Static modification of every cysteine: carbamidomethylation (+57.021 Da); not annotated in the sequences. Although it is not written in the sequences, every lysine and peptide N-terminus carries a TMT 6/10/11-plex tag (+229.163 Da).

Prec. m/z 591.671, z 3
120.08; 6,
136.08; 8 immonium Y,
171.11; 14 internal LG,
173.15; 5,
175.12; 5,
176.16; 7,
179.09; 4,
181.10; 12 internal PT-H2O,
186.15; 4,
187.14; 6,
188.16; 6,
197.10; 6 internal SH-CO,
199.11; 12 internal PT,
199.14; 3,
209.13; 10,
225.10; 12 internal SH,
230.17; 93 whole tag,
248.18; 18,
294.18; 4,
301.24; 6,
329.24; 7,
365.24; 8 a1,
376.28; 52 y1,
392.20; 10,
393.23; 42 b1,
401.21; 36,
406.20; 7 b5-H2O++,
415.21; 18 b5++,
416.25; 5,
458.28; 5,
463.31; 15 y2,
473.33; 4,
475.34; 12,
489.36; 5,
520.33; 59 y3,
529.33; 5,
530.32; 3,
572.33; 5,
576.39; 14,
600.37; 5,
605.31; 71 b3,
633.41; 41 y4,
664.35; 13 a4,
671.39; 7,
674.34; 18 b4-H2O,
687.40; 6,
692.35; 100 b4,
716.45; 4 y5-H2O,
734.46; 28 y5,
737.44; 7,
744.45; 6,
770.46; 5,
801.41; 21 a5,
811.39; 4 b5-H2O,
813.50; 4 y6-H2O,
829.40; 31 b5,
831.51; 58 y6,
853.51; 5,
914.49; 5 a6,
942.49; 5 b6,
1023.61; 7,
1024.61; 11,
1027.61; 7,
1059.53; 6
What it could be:
1) YPDSHLPTLGSK (99%)
Modifications: only the fixed ones | Chemical formula: C75[13C]8H131N17[15N]2O23 | Calculated monoisotopic mass: 1771.9874 Da | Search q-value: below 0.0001 | Observed mass: 1771.991 Da | Residues whose order the peaks leave open: P2-D3

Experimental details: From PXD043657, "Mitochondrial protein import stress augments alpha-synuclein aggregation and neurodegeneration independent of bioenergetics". Sample species: Mus musculus. Sample details: material: spinal cord, Triton X-100 insoluble fraction; extract: 0.5% Triton X-100 insoluble fraction. Protease used: trypsin. Which instrument? Orbitrap Fusion Lumos.